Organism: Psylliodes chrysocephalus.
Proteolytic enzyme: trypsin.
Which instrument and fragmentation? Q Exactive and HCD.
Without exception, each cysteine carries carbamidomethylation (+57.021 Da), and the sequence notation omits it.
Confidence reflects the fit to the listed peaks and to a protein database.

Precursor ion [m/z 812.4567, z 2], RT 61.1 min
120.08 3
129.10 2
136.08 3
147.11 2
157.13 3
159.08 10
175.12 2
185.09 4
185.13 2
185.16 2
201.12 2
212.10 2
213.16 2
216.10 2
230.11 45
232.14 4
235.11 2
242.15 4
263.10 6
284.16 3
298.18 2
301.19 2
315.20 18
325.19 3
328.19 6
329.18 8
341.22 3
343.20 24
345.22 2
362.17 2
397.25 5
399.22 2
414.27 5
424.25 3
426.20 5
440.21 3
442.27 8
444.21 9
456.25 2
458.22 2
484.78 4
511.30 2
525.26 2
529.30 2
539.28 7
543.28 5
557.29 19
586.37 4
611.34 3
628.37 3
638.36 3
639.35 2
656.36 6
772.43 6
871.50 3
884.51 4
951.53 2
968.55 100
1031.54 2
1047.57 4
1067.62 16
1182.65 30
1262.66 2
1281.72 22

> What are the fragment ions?
157.13 int AI-CO; 159.08 b2; 175.12 y1; 185.13 int AI; 185.16 int IV-CO; 212.10 b3-H2O; 213.16 int IV; 230.11 b3; 232.14 y2; 242.15 int QI; 315.20 a4; 325.19 b4-H2O; 328.19 int IVD; 341.22 int GAIV; 343.20 b4; 414.27 a5; 424.25 b5-H2O; 442.27 b5; 484.78 y9^2; 529.30 a6; 539.28 b6-H2O; 557.29 b6; 586.37 y5; 628.37 a7; 638.36 b7-H2O; 656.36 b7; 772.43 y7; 871.50 y8; 951.53 y9-NH3; 968.55 y9; 1067.62 y10; 1182.65 y11; 1262.66 b13-NH3; 1281.72 y12

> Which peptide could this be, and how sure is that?
TGAIVDVPVGEQILGR 99%

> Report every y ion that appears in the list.
y1, y2, y5, y7, y8, y9, y10, y11 and y12.

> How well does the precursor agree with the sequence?
A theoretical m/z of 812.4569 puts the error at -0.2 ppm.

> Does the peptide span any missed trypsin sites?
None.

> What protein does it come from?
ATP synthase subunit alpha (PSYICH_LOCUS15136, A0A9P0DC57), residues 132 to 147.